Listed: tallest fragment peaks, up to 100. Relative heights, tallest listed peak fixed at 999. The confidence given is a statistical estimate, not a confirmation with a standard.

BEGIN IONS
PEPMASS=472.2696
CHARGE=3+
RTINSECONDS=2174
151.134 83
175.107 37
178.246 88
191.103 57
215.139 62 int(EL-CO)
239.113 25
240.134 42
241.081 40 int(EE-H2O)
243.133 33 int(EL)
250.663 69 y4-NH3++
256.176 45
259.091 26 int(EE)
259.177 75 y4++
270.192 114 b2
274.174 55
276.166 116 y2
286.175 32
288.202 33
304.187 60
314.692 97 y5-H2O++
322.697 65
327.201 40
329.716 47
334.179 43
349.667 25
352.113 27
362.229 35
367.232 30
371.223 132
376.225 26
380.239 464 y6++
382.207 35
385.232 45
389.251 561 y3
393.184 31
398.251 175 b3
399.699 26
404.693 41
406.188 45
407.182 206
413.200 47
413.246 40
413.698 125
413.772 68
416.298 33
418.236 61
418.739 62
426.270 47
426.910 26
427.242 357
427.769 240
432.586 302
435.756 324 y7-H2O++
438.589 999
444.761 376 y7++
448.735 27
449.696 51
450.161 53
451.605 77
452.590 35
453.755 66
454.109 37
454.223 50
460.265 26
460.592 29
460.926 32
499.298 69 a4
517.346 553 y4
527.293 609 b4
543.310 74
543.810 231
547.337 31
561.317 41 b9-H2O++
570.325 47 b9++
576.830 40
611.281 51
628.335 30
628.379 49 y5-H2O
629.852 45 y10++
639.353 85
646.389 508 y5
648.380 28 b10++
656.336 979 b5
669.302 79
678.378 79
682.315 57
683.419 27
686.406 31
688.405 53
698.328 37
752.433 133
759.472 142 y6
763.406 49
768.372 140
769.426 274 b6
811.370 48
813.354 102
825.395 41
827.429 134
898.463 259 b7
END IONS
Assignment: RLQEELEKLRT
Reliability: 99%
Modifications: none
Theoretical neutral mass: 1413.7940 Da
Precursor error: -4.9 ppm
Intensity explained: 51%
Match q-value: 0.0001
Protein match: Ribosome-binding protein 1 (RRBP1, Q9P2E9)
Organism: Homo sapiens
Observed mass: 1413.787 Da

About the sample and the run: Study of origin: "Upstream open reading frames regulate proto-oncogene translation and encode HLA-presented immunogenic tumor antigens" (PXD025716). The sample comes from Homo sapiens. Sample conditions: material: CD34-enriched hematopoietic progenitor cells from mobilized blood; clinical group: benign (no hematological malignancy); extract: HLA class I peptides (W6/32 immunoaffinity); method: nano-LC-MS/MS, Orbitrap Fusion Lumos, CID, positive. The experiment did not involve protease digestion of the sample. Acquired with CID fragmentation.